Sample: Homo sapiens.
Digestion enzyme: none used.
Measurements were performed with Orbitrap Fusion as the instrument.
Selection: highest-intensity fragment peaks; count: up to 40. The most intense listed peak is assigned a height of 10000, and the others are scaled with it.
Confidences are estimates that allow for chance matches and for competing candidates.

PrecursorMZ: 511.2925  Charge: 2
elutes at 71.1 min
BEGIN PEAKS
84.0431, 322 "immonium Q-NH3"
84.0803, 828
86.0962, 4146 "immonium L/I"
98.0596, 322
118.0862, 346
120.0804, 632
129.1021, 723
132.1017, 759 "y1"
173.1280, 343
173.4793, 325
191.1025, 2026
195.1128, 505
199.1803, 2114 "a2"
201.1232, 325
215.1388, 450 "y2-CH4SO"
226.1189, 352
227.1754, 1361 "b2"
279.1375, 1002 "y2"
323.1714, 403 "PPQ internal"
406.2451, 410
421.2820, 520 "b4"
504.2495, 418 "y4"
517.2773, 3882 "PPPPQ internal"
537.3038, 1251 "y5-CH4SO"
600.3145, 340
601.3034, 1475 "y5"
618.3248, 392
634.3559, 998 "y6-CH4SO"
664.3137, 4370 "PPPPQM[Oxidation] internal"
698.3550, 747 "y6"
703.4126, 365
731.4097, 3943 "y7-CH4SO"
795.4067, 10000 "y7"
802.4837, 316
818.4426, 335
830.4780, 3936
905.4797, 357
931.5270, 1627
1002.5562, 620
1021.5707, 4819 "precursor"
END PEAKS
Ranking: {"LLPPPPQM[Oxidation]L": "secure, 99%"}
Modifications: oxidation on M8 | Chemical formula: C48H80N10O12S | Theoretical neutral mass: 1020.5678 Da | Precursor error: +2.6 ppm | Bonds covered: 6 of 8 | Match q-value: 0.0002 | Organism: Homo sapiens | Neutral mass: 1020.570 Da